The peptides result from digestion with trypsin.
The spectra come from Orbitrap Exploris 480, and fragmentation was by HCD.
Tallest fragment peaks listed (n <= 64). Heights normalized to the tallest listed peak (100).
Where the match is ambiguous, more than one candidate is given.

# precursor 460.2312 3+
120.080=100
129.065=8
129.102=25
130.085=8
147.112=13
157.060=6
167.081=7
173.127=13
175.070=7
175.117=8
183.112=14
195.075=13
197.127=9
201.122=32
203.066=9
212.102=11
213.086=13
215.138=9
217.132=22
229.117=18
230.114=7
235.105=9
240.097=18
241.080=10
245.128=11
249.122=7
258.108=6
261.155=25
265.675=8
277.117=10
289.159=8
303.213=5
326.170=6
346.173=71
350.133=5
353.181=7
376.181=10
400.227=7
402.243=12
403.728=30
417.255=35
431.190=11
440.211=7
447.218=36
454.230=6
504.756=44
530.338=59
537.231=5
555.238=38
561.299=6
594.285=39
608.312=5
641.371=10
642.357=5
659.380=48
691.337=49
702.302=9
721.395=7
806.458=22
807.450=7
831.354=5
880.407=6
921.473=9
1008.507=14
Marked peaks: 147.112 y(1) +K, 303.213 y(2) +R, 417.255 y(3) +N, 530.338 y(4) +I, 265.675 y(4)^2, 659.380 y(5) +E, 403.728 y(6)^2 +F, 921.473 y(7) +D, 1008.507 y(8) +S, 504.756 y(8)^2, 561.299 y(9)^2 +I, 258.108 b(2) +QE, 129.102 y(1)-H2O, 130.085 y(1)-NH3, 400.227 y(3)-NH3, 641.371 y(5)-H2O, 642.357 y(5)-NH3, 240.097 b(2)-H2O, 241.080 b(2)-NH3, 353.181 b(3)-H2O, 440.211 b(4)-H2O, 555.238 b(5)-H2O, 702.302 b(6)-H2O, 831.354 b(7)-H2O, 230.114 a(2), 454.230 precursor-H2O^3, 173.127 internal IS-CO, 175.070 internal SD-CO, 183.112 internal IS-H2O, 201.122 internal IS, 203.066 internal SD, 249.122 internal FE-CO, 277.117 internal FE, 350.133 internal SDF, 120.080 Imm-F
Rank 1: QEISDFEINRK
How sure: fairly confident
Monoisotopic mass: 1377.6888 Da | Precursor mass error: -12.4 ppm | Cleavages seen: 9 of 10